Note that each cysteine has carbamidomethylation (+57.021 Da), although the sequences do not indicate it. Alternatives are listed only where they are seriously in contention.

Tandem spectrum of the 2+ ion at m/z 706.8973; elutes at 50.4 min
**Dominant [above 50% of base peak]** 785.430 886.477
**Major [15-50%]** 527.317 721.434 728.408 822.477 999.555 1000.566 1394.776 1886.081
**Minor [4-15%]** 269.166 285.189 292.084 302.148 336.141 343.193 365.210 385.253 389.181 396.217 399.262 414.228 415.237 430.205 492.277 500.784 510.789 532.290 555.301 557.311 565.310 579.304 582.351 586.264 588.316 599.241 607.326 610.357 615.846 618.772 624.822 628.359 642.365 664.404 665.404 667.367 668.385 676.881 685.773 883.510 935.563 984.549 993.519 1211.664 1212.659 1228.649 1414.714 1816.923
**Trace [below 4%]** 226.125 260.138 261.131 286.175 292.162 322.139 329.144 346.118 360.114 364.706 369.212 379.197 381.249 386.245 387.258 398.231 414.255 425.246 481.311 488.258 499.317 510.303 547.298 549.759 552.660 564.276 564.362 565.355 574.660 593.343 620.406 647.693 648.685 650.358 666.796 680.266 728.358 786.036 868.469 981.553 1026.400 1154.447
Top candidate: LATQLTGPVM[Oxidation]PIR [99%]
Formula: C62H109N17O18S
Calculated mass: 1411.7857 Da
Precursor mass error: -4.0 ppm
Cleavages seen: 9 of 12
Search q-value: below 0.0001
Protein match: Large ribosomal subunit protein eL13 (RPL13, Q56JZ1)
Protein's organism: Bos taurus
Precursor neutral mass: 1411.780 Da
Peak assignments: 286.175 b3, 364.706 y6^2, 369.212 internal LTGP, 385.253 y3, 396.217 b4-18, 414.228 b4, 527.317 b5, 532.290 y4, 555.301 y10-18^2, 610.357 b6-18, 628.359 b6, 650.358 y12^2, 667.367 b7-18, 721.434 y7-64, 728.408 y6, 785.430 y7, 822.477 y8-64, 868.469 y8-18, 886.477 y8, 935.563 y9-64, 981.553 y9-18, 999.555 y9, 1228.649 y11

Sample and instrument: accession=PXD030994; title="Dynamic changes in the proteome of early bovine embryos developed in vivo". Organism: Bos taurus. The sample: strain: Holstein (donor dams); material: pooled embryos; setting: developed in vivo; time: blastocyst. Digestion was done with trypsin. Source instrument: timsTOF Pro.